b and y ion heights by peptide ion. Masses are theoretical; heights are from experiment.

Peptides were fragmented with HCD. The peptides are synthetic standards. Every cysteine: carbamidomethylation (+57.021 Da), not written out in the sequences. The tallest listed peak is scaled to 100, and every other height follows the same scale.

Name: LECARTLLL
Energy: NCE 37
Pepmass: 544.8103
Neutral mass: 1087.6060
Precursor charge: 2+
Product m/z  I  assignment
975.529  40  y8+
957.519  16  b8+
846.487  100  y7+
844.435  42  b7+
731.350  35  b6+
686.456  18  y6+
630.303  9  b5+
615.419  6  y5+
474.202  1  b4+
403.165  4  b3+
366.179  4  b6++
315.655  3  b5++
245.186  12  y2+
243.134  20  b2+
132.102  16  y1+

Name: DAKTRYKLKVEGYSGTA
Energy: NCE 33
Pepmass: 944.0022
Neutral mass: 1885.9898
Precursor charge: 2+
Product m/z  I  assignment
1332.763  35  b11+
1203.721  40  b10+
1104.652  62  b9+
976.557  26  b8+
911.447  19  y9+
899.478  52  b16++
886.489  30  y16++
863.473  35  b7+
848.954  35  b15++
820.444  59  b14++
776.928  100  b13++
695.396  25  b12++
666.885  25  b11++
552.830  13  b9++

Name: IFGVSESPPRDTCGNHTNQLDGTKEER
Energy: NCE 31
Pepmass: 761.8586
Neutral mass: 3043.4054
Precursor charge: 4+
Product m/z  I  assignment
1314.589  12  y23++
1290.628  21  y11+
1206.552  8  y21++
1189.581  30  y10+
1163.530  16  b21++
1163.035  11  y20++
1114.509  7  y19++
1075.538  15  y9+
977.781  39  y26+++
947.479  31  y8+
930.419  12  y16++
928.758  100  y25+++
914.424  10  b25+++
909.751  13  y24+++
876.728  72  y23+++
847.718  9  y22+++
834.395  45  y7+
804.703  28  y21+++
799.880  9  y14++
776.022  20  b21+++
775.693  24  y20+++
771.369  5  y13++
719.368  57  y6+
714.347  19  y12++
662.347  6  y5+
645.818  8  y11++
561.299  6  y4+
433.204  10  y3+
360.188  5  y6++
318.181  57  b3+
304.162  42  y2+
261.160  53  b2+
175.119  33  y1+

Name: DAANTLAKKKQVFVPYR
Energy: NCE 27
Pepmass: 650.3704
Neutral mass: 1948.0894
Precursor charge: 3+
Product m/z  I  assignment
1164.689  4  y9+
1036.594  12  y8+
913.510  14  b9+
908.499  47  y7+
887.996  8  b16++
882.020  60  y15++
846.501  91  y14++
789.480  81  y13++
780.440  56  y6+
757.938  27  b14++
738.956  91  y12++
708.404  22  b13++
682.414  82  y11++
681.372  100  y5+
646.896  39  y10++
634.870  57  b12++
585.336  50  b11++
582.848  27  y9++
534.303  31  y4+
521.306  39  b10++
518.801  26  y8++
473.199  21  b5+
454.753  15  y7++
435.235  67  y3+
372.151  17  b4+
258.108  40  b3+
187.071  92  b2+
175.119  28  y1+

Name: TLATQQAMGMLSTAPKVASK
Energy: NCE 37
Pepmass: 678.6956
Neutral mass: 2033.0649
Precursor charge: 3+
Product m/z  I  assignment
1391.739  12  y14+
1320.701  27  y13+
1189.661  43  y12+
1001.599  41  y10+
888.515  68  y9+
801.483  19  y8+
760.402  8  y15++
700.435  23  y7+
696.373  8  y14++
660.854  7  y13++
629.398  95  y6+
595.334  8  y12++
501.303  13  y10++
444.761  15  y9++
404.250  19  y4+
305.182  29  y3+
286.176  27  b3+
234.145  16  y2+
215.139  100  b2+
147.113  37  y1+

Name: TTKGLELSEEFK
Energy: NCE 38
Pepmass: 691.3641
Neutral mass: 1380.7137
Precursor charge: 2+
Product m/z  I  assignment
1179.626  21  y10+
1051.531  100  y9+
994.509  17  y8+
881.425  37  y7+
752.383  35  y6+
639.298  41  y5+
630.346  9  b6+
590.316  19  y10++
552.266  21  y4+
423.224  27  y3+
388.219  11  b4+
294.181  93  y2+
203.103  21  b2+
147.113  82  y1+

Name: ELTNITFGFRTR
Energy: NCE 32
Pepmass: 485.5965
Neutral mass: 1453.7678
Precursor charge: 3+
Product m/z  I  assignment
997.558  1  y8+
884.474  4  y7+
783.426  3  y6+
663.370  6  y11++
636.358  4  y5+
606.828  100  y10++
590.311  4  b10++
579.336  7  y4+
556.304  60  y9++
499.283  58  y8++
442.741  93  y7++
432.268  1  y3+
392.217  28  y6++
318.682  8  y5++
290.172  2  y4++
276.167  3  y2+
243.134  6  b2+
175.119  9  y1+

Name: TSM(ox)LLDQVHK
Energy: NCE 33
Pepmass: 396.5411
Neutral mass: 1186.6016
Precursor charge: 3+
Product m/z  I  assignment
852.494  31  y7+
739.410  61  y6+
626.326  82  y5+
562.291  2  b5+
511.299  23  y4+
500.268  5  y8++
449.206  12  b4+
426.751  11  y7++
383.240  28  y3+
370.208  9  y6++
336.122  29  b3+
313.666  3  y5++
284.172  100  y2+
189.087  18  b2+
147.113  44  y1+
142.589  2  y2++

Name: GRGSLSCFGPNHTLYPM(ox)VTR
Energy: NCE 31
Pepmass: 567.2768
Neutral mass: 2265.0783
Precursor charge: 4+
Product m/z  I  assignment
1133.516  7  b11+
996.518  13  y8+
898.416  3  y15++
895.471  14  y7+
865.398  6  b8+
854.900  7  y14++
824.388  29  b15++
782.387  18  y6+
774.885  39  y13++
742.857  65  b14++
718.330  41  b7+
701.351  57  y12++
686.315  57  b13++
672.840  23  y11++
664.314  31  b18+++
635.791  16  b12++
624.314  5  y10++
619.323  100  y5+
558.299  53  b6+
522.270  19  y4+
471.267  31  b5+
461.714  3  b9++
457.879  3  b13+++
433.203  4  b8++
424.196  2  b12+++
391.697  8  y6++
375.235  26  y3+
359.669  6  b7++
358.183  6  b4+
310.165  97  y5++
279.653  7  b6++
276.167  8  y2+
271.151  3  b3+
236.137  4  b5++
175.119  14  y1+

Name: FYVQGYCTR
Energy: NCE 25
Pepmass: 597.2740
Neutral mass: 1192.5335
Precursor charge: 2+
Product m/z  I  assignment
1046.472  5  y8+
1019.429  1  b8+
918.381  1  b7+
883.409  66  y7+
784.341  75  y6+
758.351  1  b6+
656.282  78  y5+
599.261  10  y4+
595.287  2  b5+
538.266  5  b4+
523.740  5  y8++
442.208  23  y7++
436.197  9  y3+
410.207  18  b3+
392.674  8  y6++
328.645  1  y5++
311.139  100  b2+
300.134  1  y4++
276.167  4  y2+
175.119  2  y1+